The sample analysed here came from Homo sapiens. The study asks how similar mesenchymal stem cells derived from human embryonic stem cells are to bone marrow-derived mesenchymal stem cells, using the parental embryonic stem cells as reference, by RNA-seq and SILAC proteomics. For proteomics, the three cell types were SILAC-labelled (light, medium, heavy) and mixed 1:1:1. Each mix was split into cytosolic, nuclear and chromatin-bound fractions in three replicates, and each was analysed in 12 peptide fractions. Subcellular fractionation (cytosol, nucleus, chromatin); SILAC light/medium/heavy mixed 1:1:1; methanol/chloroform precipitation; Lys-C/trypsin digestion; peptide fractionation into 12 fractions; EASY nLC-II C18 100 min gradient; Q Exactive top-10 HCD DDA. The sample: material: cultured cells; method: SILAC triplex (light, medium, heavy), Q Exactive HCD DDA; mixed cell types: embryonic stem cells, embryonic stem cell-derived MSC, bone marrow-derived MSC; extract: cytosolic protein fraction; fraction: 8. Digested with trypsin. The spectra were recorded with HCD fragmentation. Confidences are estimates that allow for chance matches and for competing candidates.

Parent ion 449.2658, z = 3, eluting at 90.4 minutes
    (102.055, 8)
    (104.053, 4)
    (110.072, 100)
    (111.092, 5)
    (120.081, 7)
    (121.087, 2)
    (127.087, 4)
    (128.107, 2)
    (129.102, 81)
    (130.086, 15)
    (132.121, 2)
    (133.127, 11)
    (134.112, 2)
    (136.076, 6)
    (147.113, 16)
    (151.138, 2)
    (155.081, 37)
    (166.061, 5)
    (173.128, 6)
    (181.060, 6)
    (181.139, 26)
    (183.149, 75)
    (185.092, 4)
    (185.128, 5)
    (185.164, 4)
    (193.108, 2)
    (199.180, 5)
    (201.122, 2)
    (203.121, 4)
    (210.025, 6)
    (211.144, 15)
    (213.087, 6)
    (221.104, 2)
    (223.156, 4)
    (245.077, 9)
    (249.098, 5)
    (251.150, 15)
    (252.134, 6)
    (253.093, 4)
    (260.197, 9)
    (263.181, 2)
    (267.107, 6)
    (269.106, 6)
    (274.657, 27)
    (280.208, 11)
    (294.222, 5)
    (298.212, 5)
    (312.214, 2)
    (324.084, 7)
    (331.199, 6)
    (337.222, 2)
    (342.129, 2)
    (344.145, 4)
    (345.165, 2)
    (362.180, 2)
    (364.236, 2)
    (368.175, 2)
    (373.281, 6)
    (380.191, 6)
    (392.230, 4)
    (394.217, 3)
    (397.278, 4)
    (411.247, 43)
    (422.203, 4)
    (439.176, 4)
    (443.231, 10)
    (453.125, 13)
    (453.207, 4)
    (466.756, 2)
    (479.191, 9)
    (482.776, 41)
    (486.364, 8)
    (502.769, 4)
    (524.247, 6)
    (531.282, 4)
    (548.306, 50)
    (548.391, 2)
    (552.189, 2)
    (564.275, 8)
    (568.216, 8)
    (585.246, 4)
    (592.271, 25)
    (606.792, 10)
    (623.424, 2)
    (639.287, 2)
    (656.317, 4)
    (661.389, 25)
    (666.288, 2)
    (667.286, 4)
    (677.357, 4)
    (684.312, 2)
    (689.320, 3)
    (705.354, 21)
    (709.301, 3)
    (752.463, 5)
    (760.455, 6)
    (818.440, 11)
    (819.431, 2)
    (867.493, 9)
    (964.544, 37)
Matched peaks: 147.113 y1, 260.197 y2, 373.281 y3, 486.364 y4, 623.424 y5, 312.214 y5++, 752.463 y6, 867.493 y7, 964.544 y8, 482.776 y8++, 392.230 y10+++, 129.102 y1-H2O, 130.086 y1-NH3, 251.150 b2-H2O, 252.134 b2-NH3, 364.236 b3-H2O, 705.354 b6-H2O, 422.203 b7-NH3++, 342.129 int(PDE), 362.180 int(EHL-H2O), 380.191 int(EHL), 479.191 int(PDEH), 592.271 int(PDEHL), 689.320 int(PIPDEH), 102.055 immonium E, 110.072 immonium H
Top hit: [Carbamyl]-KPIPDEHLILK
Confidence in the match: near certain
Runners-up: none in contention
Modifications: carbamylation on the N-terminus; Chemical formula: C62H104N16O17; Calculated mass: 1344.7765 Da; Precursor error: -0.7 ppm; Intensity explained: 42%; Protein: Protein transport protein Sec31A (SEC31A, O94979); Position in protein: 1110-1120; Organism: Homo sapiens; Precursor neutral mass: 1344.776 Da; Residues whose order the peaks leave open: P2-I3